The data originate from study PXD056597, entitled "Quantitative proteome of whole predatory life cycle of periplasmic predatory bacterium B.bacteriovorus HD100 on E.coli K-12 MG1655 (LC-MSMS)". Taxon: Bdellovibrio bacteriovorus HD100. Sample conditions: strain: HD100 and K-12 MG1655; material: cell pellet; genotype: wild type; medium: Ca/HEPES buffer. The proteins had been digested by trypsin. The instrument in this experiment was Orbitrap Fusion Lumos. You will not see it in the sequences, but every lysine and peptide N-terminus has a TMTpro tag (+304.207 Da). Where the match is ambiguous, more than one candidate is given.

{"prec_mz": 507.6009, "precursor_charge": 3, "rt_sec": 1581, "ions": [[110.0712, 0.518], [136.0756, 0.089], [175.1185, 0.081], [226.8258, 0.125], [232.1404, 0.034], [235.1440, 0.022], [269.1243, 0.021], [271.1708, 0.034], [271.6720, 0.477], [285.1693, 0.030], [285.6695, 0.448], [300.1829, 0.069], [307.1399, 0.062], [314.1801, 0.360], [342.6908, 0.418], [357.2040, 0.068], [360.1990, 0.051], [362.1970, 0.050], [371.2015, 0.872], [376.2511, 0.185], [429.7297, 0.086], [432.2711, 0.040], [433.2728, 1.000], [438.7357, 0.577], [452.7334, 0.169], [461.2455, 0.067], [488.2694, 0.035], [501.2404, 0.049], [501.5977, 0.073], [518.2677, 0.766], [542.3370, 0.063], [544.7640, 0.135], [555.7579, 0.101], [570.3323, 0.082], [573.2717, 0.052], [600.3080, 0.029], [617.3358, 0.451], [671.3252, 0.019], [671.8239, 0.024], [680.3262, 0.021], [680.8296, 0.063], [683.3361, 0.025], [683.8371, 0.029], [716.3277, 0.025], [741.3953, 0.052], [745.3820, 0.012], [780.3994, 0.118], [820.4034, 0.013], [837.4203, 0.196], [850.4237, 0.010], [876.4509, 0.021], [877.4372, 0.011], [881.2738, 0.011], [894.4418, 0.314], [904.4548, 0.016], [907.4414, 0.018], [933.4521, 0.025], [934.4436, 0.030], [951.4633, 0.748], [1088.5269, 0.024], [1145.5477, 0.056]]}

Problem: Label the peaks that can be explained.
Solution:
ion	m/z
y1 +R	175.1185
y2 +G	232.1404
y3 +Q	360.1990
y4 +T	461.2455
y5 +G	518.2677
y6 +V	617.3358
y7 +Y	780.3994
y8 +G	837.4203
y9 +G	894.4418
y10 +G	951.4633
y11 +H	1088.5269
y11++	544.7640
y12 +G	1145.5477
y12++	573.2717
b1 +A	376.2511
b2 +G	433.2728
b3 +H	570.3323
b3++	285.6695
b4++ +G	314.1801
b5++ +G	342.6908
b6 +G	741.3953
b6++	371.2015
b7 +Y	904.4548
b7++	452.7334
y5-NH3	501.2404
y6-NH3	600.3080
y10-H2O	933.4521
y10-NH3	934.4436
b6-H2O++	362.1970
a3	542.3370
prec-H2O+++	501.5977
immonium H	110.0712
immonium Y	136.0756

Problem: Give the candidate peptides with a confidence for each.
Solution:
1. AGHGGGYVGTQGR - very high